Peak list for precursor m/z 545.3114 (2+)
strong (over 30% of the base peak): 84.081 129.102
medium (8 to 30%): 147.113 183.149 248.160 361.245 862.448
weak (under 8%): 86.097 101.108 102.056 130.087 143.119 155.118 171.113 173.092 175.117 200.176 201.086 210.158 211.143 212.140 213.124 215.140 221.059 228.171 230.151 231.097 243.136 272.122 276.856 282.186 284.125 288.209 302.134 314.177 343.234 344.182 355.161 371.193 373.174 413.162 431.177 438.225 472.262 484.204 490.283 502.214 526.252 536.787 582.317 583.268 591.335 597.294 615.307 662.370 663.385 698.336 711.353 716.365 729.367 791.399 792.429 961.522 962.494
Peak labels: 147.113 y1, 248.160 y2, 361.245 y3, 490.283 y4, 591.335 y5, 662.370 y6, 862.448 y8, 961.522 y9, 228.171 b2, 729.367 b7, 472.262 b9(2+), 129.102 y1-H2O, 130.087 y1-NH3, 230.151 y2-H2O, 343.234 y3-H2O, 210.158 b2-H2O, 211.143 b2-NH3, 282.186 b3-NH3, 582.317 b6-H2O, 101.108 a1, 200.176 a2, 272.122 int(AEA), 284.125 int(EAT-H2O), 302.134 int(EAT), 344.182 int(TEL), 371.193 int(VAEA), 373.174 int(AEAT), 431.177 int(EATE), 84.081 immonium K-NH3, 86.097 immonium L/I, 102.056 immonium E
Candidates, best first:
1. KVAEATELTK (confident)
PTMs: none | Share of listed intensity explained: 80% | Bonds covered: 8 of 9 | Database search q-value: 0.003 | From protein: DNA-binding protein HU (hup, A0A0H2ZMW4) | Precursor neutral mass: 1088.608 Da | Termini: one end was not made by the enzyme

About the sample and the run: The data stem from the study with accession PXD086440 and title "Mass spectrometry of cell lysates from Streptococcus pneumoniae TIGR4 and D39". The study covers Streptococcus pneumoniae TIGR4 and Streptococcus pneumoniae D39. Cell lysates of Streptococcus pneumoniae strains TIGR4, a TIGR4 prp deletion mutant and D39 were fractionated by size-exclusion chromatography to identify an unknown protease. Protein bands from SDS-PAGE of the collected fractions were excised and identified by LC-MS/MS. Digestion of the proteins employed trypsin. The fragmentation method was HCD, and the measurements were made on Q Exactive HF.